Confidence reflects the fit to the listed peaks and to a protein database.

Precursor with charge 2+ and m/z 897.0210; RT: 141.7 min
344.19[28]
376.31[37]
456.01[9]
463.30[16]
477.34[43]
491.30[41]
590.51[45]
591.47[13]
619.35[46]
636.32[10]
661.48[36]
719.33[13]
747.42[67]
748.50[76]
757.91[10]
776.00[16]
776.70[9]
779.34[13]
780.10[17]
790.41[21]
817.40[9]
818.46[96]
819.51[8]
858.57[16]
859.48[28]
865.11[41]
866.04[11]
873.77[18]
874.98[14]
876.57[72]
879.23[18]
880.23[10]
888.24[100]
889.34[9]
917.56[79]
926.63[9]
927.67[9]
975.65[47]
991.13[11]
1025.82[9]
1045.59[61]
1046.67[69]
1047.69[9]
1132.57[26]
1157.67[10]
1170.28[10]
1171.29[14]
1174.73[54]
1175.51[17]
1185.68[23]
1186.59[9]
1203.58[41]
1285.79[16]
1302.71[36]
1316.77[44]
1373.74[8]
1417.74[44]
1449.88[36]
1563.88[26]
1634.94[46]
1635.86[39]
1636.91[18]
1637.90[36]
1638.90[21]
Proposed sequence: (tmt)-NFQQAVQSALTK(tmt) (confidence 99%)
Mods: a TMT 6/10/11-plex tag on the N-terminus and a TMT 6/10/11-plex tag on K12
Chemical formula: C74[13C]8H135N19[15N]2O23
Calculated monoisotopic mass: 1792.0249 Da
Precursor error: +1.4 ppm
Bonds covered: 11 of 11
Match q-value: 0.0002
Organism: Homo sapiens
Precursor neutral mass: 1792.027 Da
Matched peaks:
344.19[28] [b1]
376.31[37] [y1]
456.01[9] [?]
463.30[16] [a2]
477.34[43] [y2]
491.30[41] [b2]
590.51[45] [y3]
591.47[13] [?]
619.35[46] [b3]
636.32[10] [?]
661.48[36] [y4]
719.33[13] [?]
747.42[67] [b4]
748.50[76] [y5]
757.91[10] [?]
776.00[16] [?]
776.70[9] [?]
779.34[13] [?]
780.10[17] [?]
790.41[21] [a5]
817.40[9] [?]
818.46[96] [b5]
819.51[8] [b5 iso1]
858.57[16] [y6-H2O]
859.48[28] [y6-NH3]
865.11[41] [?]
866.04[11] [?]
873.77[18] [?]
874.98[14] [?]
876.57[72] [y6]
879.23[18] [?]
880.23[10] [?]
888.24[100] [prec-H2O++]
889.34[9] [?]
917.56[79] [b6]
926.63[9] [?]
927.67[9] [?]
975.65[47] [y7]
991.13[11] [?]
1025.82[9] [?]
1045.59[61] [b7]
1046.67[69] [y8]
1047.69[9] [y8 iso1]
1132.57[26] [b8]
1157.67[10] [y9-NH3]
1170.28[10] [?]
1171.29[14] [?]
1174.73[54] [y9]
1175.51[17] [?]
1185.68[23] [b9-H2O]
1186.59[9] [?]
1203.58[41] [b9]
1285.79[16] [y10-NH3]
1302.71[36] [y10]
1316.77[44] [b10]
1373.74[8] [?]
1417.74[44] [b11]
1449.88[36] [y11]
1563.88[26] [?]
1634.94[46] [?]
1635.86[39] [?]
1636.91[18] [?]
1637.90[36] [?]
1638.90[21] [?]

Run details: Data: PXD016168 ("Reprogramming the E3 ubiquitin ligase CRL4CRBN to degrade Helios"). Sample source (organism): Homo sapiens. The sample: run type: fraction series; strain: Jurkat; material: cells; health: T-cell acute lymphoblastic leukemia cell line; time: 4 hours; tmt channels: vehicle (DMSO) x3, ALV1 1 µM, ALV2 1 µM; fraction: 7. The proteins had been digested by trypsin. Spectra were recorded on Orbitrap Fusion Lumos using CID fragmentation. The fragment scans are low resolution (about ±0.5 m/z).